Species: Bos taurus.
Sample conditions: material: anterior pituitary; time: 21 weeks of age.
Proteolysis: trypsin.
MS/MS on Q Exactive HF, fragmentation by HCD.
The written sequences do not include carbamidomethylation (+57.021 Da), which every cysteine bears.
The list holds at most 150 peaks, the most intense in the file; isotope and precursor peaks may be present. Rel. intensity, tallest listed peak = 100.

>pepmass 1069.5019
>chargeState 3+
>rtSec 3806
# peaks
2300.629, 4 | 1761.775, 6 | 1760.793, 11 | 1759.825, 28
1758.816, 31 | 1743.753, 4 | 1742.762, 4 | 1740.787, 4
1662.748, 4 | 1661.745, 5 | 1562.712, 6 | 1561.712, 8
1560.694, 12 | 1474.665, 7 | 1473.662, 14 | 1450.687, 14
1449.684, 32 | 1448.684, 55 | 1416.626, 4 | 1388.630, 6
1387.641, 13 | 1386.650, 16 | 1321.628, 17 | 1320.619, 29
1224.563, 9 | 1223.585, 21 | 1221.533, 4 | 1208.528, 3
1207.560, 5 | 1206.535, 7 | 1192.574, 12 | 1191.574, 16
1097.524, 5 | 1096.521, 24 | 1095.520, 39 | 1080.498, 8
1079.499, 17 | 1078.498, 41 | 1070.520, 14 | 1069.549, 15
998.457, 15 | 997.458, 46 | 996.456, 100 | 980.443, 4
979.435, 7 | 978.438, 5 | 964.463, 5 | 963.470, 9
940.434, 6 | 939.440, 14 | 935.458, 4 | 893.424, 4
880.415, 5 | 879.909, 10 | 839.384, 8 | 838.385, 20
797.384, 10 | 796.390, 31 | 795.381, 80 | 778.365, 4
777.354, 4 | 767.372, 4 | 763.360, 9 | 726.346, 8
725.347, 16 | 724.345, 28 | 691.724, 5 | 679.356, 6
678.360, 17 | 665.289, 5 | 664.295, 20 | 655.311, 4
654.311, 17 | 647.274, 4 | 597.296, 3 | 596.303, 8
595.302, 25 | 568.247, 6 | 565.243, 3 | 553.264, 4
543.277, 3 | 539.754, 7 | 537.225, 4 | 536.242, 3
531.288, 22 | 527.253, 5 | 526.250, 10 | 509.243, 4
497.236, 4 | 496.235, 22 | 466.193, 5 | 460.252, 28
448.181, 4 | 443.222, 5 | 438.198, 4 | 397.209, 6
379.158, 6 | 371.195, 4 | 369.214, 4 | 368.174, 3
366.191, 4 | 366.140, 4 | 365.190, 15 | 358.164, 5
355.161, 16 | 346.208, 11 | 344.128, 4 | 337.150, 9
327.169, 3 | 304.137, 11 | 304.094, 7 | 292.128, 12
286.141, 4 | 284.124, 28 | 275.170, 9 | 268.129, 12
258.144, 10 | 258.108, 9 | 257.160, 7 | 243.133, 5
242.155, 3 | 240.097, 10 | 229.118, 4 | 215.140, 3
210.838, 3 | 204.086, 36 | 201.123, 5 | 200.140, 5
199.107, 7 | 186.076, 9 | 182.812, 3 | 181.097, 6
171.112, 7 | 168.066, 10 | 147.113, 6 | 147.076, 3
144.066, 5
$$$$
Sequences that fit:
1) NLHMVEAPADLEQPTSSYQVGTCFANAQK, probability 0.99
Formula: C137H212N38O47S2
Theoretical neutral mass: 3205.4808 Da
Backbone bonds with an ion: 25 of 28
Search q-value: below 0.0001
From protein: Laminin subunit alpha-2 (LAMA2, F1MMT2)
Protein positions: 2912-2940
Organism: Bos taurus
Measured neutral mass: 3205.484 Da
Order taken from the database: N1-H3, P8-A9
Annotated peaks: 996.456 is y9 | 795.381 is b7 | 1448.684 is b13 | 997.458 is y9 13C | 1078.498 is b10 | 1095.520 is y10 | 1449.684 is b13 13C | 796.390 is b7 13C | 1758.816 is y16 | 1320.619 is b12 | 460.252 is y4 | 724.345 is b6 | 284.124 is int. PAD | 1759.825 is y16 13C | 595.302 is b5 | 1096.521 is y10 13C | 531.288 is y5 | 496.235 is b4 | 1223.585 is y11 | 838.385 is y7 | 664.295 is int. PTSSYQ | 654.311 is int. PADLEQ | 1321.628 is b12 13C | 1079.499 is b10 13C | 678.360 is y6 | 1386.650 is y12 | 725.347 is b6 13C | 1191.574 is b11 | 355.161 is int. EQP | 365.190 is b3 | 998.457 is y9 13C2 | 1450.687 is b13 13C2 | 939.440 is y8 | 1473.662 is y13 | 1387.641 is y12 13C | 1560.694 is y14 | 292.128 is int. YQ | 1192.574 is b11 13C | 268.129 is int. PTS-H2O | 346.208 is y3 | 240.097 is int. EQ-H2O | 526.250 is int. PADLE | 258.144 is y2-NH3 | 879.909 is y16(2+) | 258.108 is int. EQ | 337.150 is int. EQP-H2O | 275.170 is y2 | 963.470 is b9 | 726.346 is b6 13C2 | 1080.498 is b10 13C2 | 839.384 is y7 13C | 596.303 is b5 13C | 199.107 is int. PT | 539.754 is b10(2+) | 1474.665 is y13 13C | 171.112 is int. PT-CO | 257.160 is y2-H2O | 979.435 is y9-NH3 | 147.113 is y1 | 181.097 is int. PT-H2O | 397.209 is int. VEAP | 379.158 is int. SYQ | 201.123 is int. VE-CO | 443.222 is y4-NH3 | 466.193 is int. SSYQ | 880.415 is y16(2+) 13C | 978.438 is y9-H2O | 1661.745 is y15 | 527.253 is int. PADLE 13C | 243.133 is int. LE | 1097.524 is y10 13C2 | 200.140 is a2 | 1662.748 is y15 13C | 229.118 is int. VE | 286.141 is int. PTS | 980.443 is y9-NH3 13C | 778.365 is b7-NH3 | 655.311 is int. PADLEQ 13C | 497.236 is b4 13C | 371.195 is int. LEQ | 1740.787 is y16-H2O | 366.191 is b3 13C | 368.174 is int. HMV | 215.140 is int. LE-CO